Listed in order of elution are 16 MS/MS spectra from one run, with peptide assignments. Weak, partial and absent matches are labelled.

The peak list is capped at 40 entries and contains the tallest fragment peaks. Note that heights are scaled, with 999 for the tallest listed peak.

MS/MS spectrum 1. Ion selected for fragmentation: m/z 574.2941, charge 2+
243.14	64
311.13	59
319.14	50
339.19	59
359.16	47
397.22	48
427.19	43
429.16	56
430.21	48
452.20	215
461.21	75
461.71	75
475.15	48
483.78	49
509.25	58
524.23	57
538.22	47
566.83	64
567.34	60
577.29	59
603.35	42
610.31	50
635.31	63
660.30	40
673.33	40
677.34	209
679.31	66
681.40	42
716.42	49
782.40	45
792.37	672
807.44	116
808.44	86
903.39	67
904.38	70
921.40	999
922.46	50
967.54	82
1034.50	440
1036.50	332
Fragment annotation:
internal LE	243.14
y7-H2O++	452.20
y7++	461.21
y7++ isotope	461.71
y5	677.34
y6	792.37
y7-H2O	903.39
y7-NH3	904.38
y7	921.40
y8	1034.50
Interpretation: ILEDTTHYR
Assignment confidence: confident, 99%
Calculated monoisotopic mass: 1146.5669 Da; Neutral mass: 1146.574 Da; Order not shown by the fragments: T5-R9

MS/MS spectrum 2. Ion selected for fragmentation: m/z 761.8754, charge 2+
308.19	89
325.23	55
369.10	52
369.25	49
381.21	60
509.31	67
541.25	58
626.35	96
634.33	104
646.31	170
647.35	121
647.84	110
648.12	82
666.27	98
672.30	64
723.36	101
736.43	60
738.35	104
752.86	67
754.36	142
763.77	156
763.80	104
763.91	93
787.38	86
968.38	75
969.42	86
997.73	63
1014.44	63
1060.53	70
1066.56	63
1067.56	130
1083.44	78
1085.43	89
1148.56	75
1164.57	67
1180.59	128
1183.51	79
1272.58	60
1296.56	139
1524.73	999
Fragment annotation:
y3	381.21
y4	509.31
y12++	647.35
y6	736.43
precursor-H2O++	752.86
b10	1014.44
y10	1066.56
y11	1180.59
b12-NH3	1272.58
Interpretation: NDLNGGESNIKFSK
Assignment confidence: fairly confident, 90%
Calculated monoisotopic mass: 1521.7423 Da; Neutral mass: 1521.736 Da; Order not shown by the fragments: N1-D2, G5-S8, N9-I10, F12-K14

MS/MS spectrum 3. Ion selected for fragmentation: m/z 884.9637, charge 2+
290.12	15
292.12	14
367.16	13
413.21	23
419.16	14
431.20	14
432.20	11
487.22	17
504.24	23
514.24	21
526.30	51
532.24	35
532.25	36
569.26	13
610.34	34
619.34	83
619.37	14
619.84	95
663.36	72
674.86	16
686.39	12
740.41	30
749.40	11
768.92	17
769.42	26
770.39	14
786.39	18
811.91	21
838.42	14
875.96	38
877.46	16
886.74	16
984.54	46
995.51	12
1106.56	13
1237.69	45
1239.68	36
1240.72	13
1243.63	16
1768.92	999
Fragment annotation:
b3	290.12
y3	413.21
b5-H2O	514.24
y4	526.30
b5	532.24
y11-H2O++	610.34
y11++	619.34
y11++ isotope	619.84
y5	663.36
y12-H2O++	674.86
y13++	740.41
y14++	768.92
y14++ isotope	769.42
b15++	811.91
precursor-H2O++	875.96
y8	984.54
b11	1106.56
y11	1237.69
b12	1243.63
precursor	1768.92
Interpretation: MTGLEPGVHAIHIHEK
Assignment confidence: confident, 99%
Calculated monoisotopic mass: 1767.9090 Da; Neutral mass: 1767.913 Da; Order not shown by the fragments: M1-T2, L4-E5, P6-V8, H9-I11, H14-E15

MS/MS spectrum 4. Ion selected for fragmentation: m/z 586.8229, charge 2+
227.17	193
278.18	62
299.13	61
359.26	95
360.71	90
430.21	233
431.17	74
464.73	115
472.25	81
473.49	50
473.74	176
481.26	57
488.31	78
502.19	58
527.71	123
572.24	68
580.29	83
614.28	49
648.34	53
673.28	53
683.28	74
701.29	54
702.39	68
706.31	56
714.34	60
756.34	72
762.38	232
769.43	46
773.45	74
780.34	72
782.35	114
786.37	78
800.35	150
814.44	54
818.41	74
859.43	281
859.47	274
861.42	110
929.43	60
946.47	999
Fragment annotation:
b2	227.17
internal SPN	299.13
y3	359.26
y7++	430.21
y8-H2O++	464.73
y8++	473.74
y4	488.31
y5	648.34
y6	762.38
y7	859.43
y8-NH3	929.43
y8	946.47
Interpretation: LLSPNC[+57.0215]EIVK
Assignment confidence: confident, 99%
Calculated monoisotopic mass: 1171.6271 Da; Neutral mass: 1171.631 Da; Order not shown by the fragments: I8-K10

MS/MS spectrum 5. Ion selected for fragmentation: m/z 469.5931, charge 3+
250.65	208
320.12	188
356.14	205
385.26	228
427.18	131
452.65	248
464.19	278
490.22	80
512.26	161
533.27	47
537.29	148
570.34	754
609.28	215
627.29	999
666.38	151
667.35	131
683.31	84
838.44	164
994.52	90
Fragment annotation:
b3	356.14
y3	385.26
b4	427.18
y5	570.34
b6-H2O	609.28
b6	627.29
Interpretation: M[+15.9949]AHAISPIANPLR
Assignment confidence: fairly confident, 90%
Calculated monoisotopic mass: 1405.7500 Da; Neutral mass: 1405.757 Da; Order not shown by the fragments: M1-H3, I5-S6, P7-I8, A9-N10, P11-R13

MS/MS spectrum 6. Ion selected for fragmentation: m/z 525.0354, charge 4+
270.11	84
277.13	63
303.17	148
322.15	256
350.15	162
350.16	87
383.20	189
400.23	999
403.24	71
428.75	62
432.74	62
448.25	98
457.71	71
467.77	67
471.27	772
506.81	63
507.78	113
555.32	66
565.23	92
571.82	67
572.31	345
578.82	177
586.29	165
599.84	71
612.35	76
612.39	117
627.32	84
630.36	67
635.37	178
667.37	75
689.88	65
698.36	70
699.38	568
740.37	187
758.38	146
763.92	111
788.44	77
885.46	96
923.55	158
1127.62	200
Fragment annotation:
y3	303.17
y4-NH3	383.20
y4	400.23
y5	471.27
y6	572.31
b14-H2O++	689.88
y8-H2O	740.37
y8	758.38
Interpretation: ADGNRKPVIGFIAGETAPAGR
Assignment confidence: fairly confident, 90%
Calculated monoisotopic mass: 2096.1127 Da; Neutral mass: 2096.112 Da; Order not shown by the fragments: A1-A13, G14-E15, A19-R21

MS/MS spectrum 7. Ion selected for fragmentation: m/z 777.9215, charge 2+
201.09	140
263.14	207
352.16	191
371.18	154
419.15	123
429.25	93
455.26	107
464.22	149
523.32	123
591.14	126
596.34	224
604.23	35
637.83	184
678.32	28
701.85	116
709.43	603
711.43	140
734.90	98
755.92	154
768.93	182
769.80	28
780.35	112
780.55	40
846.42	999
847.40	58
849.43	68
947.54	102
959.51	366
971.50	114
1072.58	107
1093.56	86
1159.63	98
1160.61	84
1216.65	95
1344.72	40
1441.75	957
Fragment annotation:
b7	596.34
y6	678.32
b8	709.43
precursor-H2O++	768.93
y8	846.42
y9	959.51
y10	1072.58
y11	1159.63
y12	1216.65
y14	1344.72
y15	1441.75
Interpretation: IPAGGSLIPASEDTVK
Assignment confidence: confident, 99%
Calculated monoisotopic mass: 1553.8301 Da; Neutral mass: 1553.828 Da; Order not shown by the fragments: A3-G4, P9-A10, S11-K16

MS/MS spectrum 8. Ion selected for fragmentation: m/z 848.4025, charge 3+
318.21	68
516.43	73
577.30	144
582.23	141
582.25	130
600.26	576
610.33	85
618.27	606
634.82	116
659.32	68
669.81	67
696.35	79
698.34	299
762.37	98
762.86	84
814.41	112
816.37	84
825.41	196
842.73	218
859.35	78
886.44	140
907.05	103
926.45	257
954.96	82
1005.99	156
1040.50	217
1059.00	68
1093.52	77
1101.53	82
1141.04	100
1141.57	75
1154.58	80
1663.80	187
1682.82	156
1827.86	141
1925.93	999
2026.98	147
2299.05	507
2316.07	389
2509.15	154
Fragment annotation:
y10++	577.30
b6-H2O	600.26
b6	618.27
internal PFGTQQ	659.32
y6	696.35
y12++	698.34
y13++	762.37
y7	825.41
precursor-NH3+++	842.73
y8	926.45
y17-NH3++	954.96
y9	1040.50
y15-H2O	1663.80
y17	1925.93
y18	2026.98
y21-NH3	2299.05
y21	2316.07
Interpretation: NIDSSTPFGTQQNLNTESYEGIK
Assignment confidence: fairly confident, 90%
Calculated monoisotopic mass: 2542.1823 Da; Neutral mass: 2542.186 Da; Order not shown by the fragments: N1-I2, D3-S5, P7-T10, Q12-N13, S18-K23

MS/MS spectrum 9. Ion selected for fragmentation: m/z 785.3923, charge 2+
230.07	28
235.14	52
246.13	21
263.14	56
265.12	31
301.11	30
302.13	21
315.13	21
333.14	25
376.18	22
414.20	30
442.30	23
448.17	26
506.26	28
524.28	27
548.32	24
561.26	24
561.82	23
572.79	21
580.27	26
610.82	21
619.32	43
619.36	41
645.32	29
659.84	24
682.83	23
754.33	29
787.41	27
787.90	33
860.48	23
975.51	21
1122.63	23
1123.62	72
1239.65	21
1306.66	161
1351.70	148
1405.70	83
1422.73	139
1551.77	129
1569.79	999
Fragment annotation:
a2	235.14
b2	263.14
y3-H2O	315.13
y3	333.14
y4	448.17
b4	506.26
b9++	561.82
b10-NH3++	610.82
b10++	619.32
b5	619.36
y11-H2O++	645.32
b9	1122.63
b11	1351.70
b12-NH3	1405.70
b12	1422.73
precursor	1569.79
Interpretation: YVDKIKDFLDNAE
Assignment confidence: confident, 99%
Calculated monoisotopic mass: 1568.7722 Da; Neutral mass: 1568.770 Da; Order not shown by the fragments: Y1-V2, D3-K4, K6-L9

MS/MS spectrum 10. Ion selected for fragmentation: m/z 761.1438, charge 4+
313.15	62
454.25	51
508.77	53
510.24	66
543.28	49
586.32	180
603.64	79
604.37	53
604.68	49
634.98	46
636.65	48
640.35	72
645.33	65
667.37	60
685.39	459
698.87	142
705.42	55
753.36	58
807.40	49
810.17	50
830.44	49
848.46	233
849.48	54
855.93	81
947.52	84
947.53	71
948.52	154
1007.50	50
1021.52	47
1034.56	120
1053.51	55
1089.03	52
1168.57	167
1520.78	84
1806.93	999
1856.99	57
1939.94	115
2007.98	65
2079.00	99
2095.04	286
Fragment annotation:
b9-H2O++	508.77
b5	586.32
y5	604.37
b6-H2O	667.37
b6	685.39
y6	705.42
b7-H2O	830.44
b7	848.46
b8	947.52
y9	1021.52
b9	1034.56
y20-NH3++	1089.03
y10	1168.57
y16	1806.93
y18	2007.98
y19	2095.04
Interpretation: KTDQLVYVSSNPSQVNIFDSNTESLKK
Assignment confidence: fairly confident, 90%
Calculated monoisotopic mass: 3040.5353 Da; Neutral mass: 3040.546 Da; Order not shown by the fragments: K1-L5, S10-N11, P12-I17, D19-N21, E23-K27

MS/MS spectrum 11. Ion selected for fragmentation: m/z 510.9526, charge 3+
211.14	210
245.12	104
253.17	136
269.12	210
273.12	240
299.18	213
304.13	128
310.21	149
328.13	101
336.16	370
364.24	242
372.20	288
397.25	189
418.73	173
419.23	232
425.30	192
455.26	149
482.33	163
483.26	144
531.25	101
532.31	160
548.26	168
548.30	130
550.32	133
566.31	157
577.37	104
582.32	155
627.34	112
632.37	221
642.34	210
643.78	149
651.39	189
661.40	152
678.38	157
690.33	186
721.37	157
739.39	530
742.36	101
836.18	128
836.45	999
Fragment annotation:
a3	245.12
b3	273.12
internal PIV	310.21
internal SPIV	397.25
y7++	418.73
a5	455.26
b5	483.26
b6	582.32
b12-NH3++	627.34
y5	642.34
b7-NH3	678.38
y6	739.39
y7	836.45
Interpretation: NASPIVLPPLMHNK
Assignment confidence: fairly confident, 90%
Calculated monoisotopic mass: 1529.8388 Da; Neutral mass: 1529.836 Da; Order not shown by the fragments: N1-S3, P4-I5, L10-K14

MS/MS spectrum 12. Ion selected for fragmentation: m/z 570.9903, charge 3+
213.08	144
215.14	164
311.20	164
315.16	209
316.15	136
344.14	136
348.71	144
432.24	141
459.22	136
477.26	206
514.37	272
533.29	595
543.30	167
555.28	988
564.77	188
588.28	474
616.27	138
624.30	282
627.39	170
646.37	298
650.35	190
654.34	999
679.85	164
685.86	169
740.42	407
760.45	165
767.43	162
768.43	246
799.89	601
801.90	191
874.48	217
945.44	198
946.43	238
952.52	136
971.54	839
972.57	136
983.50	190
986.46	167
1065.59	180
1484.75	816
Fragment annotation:
y3-H2O	315.16
y3-NH3	316.15
y4	432.24
y5	533.29
y10++	543.30
internal PSLNPD	624.30
y6	646.37
b7	740.42
y8	874.48
b9	952.52
y9	971.54
b10	1065.59
Interpretation: TKVPSLNPDLLTVDAK
Assignment confidence: fairly confident, 90%
Calculated monoisotopic mass: 1709.9564 Da; Neutral mass: 1709.949 Da; Order not shown by the fragments: T1-L6, V13-K16
Probably co-isolated: IDDAKWSEIVSAYSK [z=3] - b3 344.14, y5 555.28, y6 654.34, y7 767.43, y9 983.50

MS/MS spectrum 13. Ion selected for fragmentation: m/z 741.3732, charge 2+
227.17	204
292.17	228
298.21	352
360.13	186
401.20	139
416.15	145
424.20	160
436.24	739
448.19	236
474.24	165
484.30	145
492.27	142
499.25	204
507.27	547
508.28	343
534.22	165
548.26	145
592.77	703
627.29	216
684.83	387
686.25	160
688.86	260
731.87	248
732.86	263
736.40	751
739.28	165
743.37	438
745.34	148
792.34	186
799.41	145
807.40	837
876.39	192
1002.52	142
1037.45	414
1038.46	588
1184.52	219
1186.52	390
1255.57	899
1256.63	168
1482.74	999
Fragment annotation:
b2	227.17
b3	298.21
internal DNW	416.15
y4	436.24
y5	507.27
y10++	592.77
y12++	684.83
precursor-NH3++	732.86
y7	807.40
y9	1037.45
y10	1184.52
y11	1255.57
Interpretation: IIAFDDNWATSTK
Assignment confidence: confident, 99%
Calculated monoisotopic mass: 1480.7198 Da; Neutral mass: 1480.732 Da; Order not shown by the fragments: N7-W8, T10-K13

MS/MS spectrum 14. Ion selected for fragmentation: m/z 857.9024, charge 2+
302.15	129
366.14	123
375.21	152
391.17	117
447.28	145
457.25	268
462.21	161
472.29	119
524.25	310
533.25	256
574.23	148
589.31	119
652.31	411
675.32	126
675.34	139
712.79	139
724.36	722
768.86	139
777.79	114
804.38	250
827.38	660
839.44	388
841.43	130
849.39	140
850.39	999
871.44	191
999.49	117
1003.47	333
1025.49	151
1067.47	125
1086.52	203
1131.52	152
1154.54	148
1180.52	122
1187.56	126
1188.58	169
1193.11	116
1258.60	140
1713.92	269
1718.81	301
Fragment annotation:
b3	375.21
y3	457.25
y6-H2O	724.36
y7	839.44
precursor-NH3++	849.39
y9	1025.49
y10	1154.54
Interpretation: FNLDAEGEPEGVYFK
Assignment confidence: fairly confident, 90%
Calculated monoisotopic mass: 1713.7886 Da; Neutral mass: 1713.790 Da; Order not shown by the fragments: F1-L3, D4-A5, G7-E8, P9-V12, Y13-K15

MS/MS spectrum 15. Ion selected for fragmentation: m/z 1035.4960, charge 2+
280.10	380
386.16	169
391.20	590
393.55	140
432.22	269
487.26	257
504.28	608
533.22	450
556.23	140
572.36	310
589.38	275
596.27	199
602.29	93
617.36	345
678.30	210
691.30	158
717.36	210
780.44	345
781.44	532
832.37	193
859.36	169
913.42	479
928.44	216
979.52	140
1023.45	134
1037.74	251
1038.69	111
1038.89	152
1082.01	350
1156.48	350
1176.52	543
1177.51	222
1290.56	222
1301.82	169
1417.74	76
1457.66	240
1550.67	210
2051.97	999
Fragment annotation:
b3	391.20
y4	432.22
b4-NH3	487.26
b4	504.28
b5	617.36
y7	717.36
b6	780.44
y8	832.37
y16-NH3++	913.42
y11	1176.52
y12	1290.56
Interpretation: NIYLIYNTENDGLDAGER
Assignment confidence: fairly confident, 90%
Calculated monoisotopic mass: 2068.9702 Da; Neutral mass: 2068.977 Da; Order not shown by the fragments: N1-Y3, T8-N10, G12-D14, A15-R18

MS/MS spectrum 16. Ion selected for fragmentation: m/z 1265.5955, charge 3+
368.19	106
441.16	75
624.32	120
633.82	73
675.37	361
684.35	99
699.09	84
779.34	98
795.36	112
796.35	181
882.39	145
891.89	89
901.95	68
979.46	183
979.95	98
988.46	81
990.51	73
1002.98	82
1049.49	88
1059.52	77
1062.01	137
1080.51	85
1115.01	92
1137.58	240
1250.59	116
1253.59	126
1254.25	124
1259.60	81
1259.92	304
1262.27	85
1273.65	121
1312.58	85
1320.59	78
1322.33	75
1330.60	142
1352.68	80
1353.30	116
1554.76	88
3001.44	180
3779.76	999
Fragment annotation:
y11-H2O++	624.32
y6	675.37
b8	795.36
b9	882.39
y10	1137.58
precursor-H2O+++	1259.60
precursor-NH3+++	1259.92
Interpretation: TGTSEATFSPNFQYFITTFSSNTQPTTYTLNEAK
Assignment confidence: tentative, 60%
Next best: something unlisted [tentative, 40%]
Neutral mass: 3793.765 Da

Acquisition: The analysed material came from Flavobacterium johnsoniae. Sample conditions: medium: CYE medium. Digestion enzyme: trypsin. Analysis was carried out on timsTOF Pro.